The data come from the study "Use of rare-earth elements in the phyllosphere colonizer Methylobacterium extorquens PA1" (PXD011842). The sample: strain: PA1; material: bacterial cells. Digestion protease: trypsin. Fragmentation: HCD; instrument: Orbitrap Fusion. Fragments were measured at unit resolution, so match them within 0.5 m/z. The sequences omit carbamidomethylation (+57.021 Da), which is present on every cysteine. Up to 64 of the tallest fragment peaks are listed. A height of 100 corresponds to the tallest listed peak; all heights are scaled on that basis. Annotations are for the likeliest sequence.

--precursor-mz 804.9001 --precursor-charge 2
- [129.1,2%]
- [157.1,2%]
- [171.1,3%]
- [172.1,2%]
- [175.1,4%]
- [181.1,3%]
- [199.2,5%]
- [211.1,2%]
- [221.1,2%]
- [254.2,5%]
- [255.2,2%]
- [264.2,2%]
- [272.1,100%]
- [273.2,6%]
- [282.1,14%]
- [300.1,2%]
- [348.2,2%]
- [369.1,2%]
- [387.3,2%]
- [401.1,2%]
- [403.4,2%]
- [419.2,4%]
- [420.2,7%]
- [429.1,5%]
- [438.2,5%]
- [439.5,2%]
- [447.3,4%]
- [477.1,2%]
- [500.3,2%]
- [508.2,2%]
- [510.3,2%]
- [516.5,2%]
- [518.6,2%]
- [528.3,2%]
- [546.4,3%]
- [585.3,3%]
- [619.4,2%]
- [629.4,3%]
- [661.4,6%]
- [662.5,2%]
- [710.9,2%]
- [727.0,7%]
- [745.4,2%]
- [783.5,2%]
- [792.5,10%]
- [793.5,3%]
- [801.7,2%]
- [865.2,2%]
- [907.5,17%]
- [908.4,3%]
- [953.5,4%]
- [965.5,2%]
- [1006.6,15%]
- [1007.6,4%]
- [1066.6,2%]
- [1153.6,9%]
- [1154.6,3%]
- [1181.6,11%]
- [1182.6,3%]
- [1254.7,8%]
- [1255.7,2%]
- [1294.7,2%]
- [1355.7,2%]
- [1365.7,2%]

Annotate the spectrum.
[(175.1, "y(1) +R"), (272.1, "y(2) +P"), (387.3, "y(3) +D"), (500.3, "y(4) +I"), (629.4, "y(5) +E"), (792.5, "y(6) +Y"), (907.5, "y(7) +D"), (1006.6, "y(8) +V"), (1153.6, "y(9) +F"), (1254.7, "y(10) +T"), (1355.7, "y(11) +T"), (727.0, "y(12)²⁺ +P"), (438.2, "b(4)-H2O"), (585.3, "b(5)-H2O"), (129.1, "a(1)"), (793.5, "y(6) 13C"), (908.4, "y(7) 13C"), (1007.6, "y(8) 13C"), (1154.6, "y(9) 13C"), (1255.7, "y(10) 13C")]

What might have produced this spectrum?
[Carbamyl]-LPTTFVDYEIDPR
Estimated probability: 0.90

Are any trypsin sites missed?
No site was missed.